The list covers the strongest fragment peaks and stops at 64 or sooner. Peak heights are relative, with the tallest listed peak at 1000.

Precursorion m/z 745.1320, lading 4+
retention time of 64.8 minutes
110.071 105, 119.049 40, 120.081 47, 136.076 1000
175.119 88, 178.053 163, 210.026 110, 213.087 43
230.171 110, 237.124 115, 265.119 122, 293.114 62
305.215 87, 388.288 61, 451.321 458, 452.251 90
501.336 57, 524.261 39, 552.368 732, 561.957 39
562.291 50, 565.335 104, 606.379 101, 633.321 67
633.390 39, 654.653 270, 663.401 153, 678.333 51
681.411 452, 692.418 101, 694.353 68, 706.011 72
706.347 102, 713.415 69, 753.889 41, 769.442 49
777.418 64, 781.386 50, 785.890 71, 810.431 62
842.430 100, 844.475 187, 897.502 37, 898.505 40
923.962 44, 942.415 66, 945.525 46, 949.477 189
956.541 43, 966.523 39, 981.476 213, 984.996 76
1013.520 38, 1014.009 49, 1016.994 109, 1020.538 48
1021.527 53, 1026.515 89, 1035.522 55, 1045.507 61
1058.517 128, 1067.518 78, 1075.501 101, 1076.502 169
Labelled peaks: 451.321 -> y1+, 552.368 -> y2+, 681.411 -> y3+, 844.475 -> y4+, 945.525 -> y5+, 1020.538 -> b6+, 785.890 -> b10++, 524.261 -> b10+++, 842.430 -> b11++, 561.957 -> b11+++, 923.962 -> b12++, 981.476 -> b13++, 654.653 -> b13+++, 1016.994 -> b14++, 678.333 -> b14+++, 1067.518 -> b15++, 663.401 -> y3-H2O+, 956.541 -> b6-CH4SO+, 1058.517 -> b15-H2O++, 213.087 -> int. PD, 237.124 -> int. TY-CO, 265.119 -> int. TY, 293.114 -> int. YE, 136.076 -> Y immonium, 305.215 -> whole tag, 562.291 -> b11+++ isotope
Likeliest peptide: M[+15.9949]LPDK[+304.2071]DC[+57.0215]RYALYDATYETK[+304.2071]
Confidence: 0.85
Runners-up: MLP[+15.9949]DK[+304.2071]DC[+57.0215]RYALYDATYETK[+304.2071] (0.10)
The doubt is over which residue is modified.
Mods: oxidation on M1, a TMTpro tag on K5, carbamidomethylation on C7 and a TMTpro tag on K19
Mass error: +4.4 ppm
Share of listed intensity explained: 62%
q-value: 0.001
Protein: Cofilin-1 (Cfl1, P18760)
Precursor neutral mass: 2976.499 Da
Residues whose order the peaks leave open: M1-D6, C7-A10

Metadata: Organisms in this study: Acyrthosiphon pisum and Mus musculus. Sample conditions: material: tissue membrane protein fraction (pooled TMT mix of six tissues); tmt channels: kidney, heart, brain, liver, brown adipose tissue, white adipose tissue (2 replicates each), tissue mixture; extract: SDC-ACE enriched de-palmitoylated peptides; method: TMTpro labelling, high pH RP fractionation, Orbitrap Exploris 480, HCD; fraction: high pH fraction 04. Proteolysis was carried out with trypsin. Ion dissociation was performed by HCD.